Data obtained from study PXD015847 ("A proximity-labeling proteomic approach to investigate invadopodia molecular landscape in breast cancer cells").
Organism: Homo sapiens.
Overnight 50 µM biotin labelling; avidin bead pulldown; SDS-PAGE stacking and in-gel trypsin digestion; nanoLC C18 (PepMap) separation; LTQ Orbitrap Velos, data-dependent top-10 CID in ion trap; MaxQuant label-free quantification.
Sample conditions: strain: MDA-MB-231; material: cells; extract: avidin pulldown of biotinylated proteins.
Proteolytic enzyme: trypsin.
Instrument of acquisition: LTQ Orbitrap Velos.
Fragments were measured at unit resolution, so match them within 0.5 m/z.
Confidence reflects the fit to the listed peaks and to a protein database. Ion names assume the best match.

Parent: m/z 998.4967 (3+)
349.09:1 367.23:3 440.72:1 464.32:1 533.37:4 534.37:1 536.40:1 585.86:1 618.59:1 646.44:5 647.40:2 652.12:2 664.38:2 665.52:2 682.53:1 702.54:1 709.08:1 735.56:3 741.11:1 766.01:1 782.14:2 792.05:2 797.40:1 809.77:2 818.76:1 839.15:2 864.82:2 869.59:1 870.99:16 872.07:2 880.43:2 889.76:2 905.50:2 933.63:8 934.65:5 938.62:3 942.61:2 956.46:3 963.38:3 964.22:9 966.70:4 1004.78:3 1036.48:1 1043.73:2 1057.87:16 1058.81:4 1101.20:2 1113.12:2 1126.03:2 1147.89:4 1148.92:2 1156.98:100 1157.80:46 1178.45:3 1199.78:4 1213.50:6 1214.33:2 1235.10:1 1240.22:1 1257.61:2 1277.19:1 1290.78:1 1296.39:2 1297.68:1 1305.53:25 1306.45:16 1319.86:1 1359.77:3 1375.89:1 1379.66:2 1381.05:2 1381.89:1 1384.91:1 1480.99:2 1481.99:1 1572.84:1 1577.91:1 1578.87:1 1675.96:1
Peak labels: 735.56: y7 | 933.63: y9 +PT | 1004.78: y10 +A | 1057.87: y21(2+) | 1156.98: y23(2+) +PT | 1213.50: y24(2+) +I | 1305.53: y26(2+) +PS | 1147.89: y23-H2O(2+) | 367.23: b4-H2O | 664.38: b7-H2O | 934.65: y9 isotope
Match: EPSAPSIPTPAYQSSPAGGH[Carbamidomethyl]APTPPTPAPR
Confidence: very low, 35%
Other contenders: something unlisted, moderate, 65%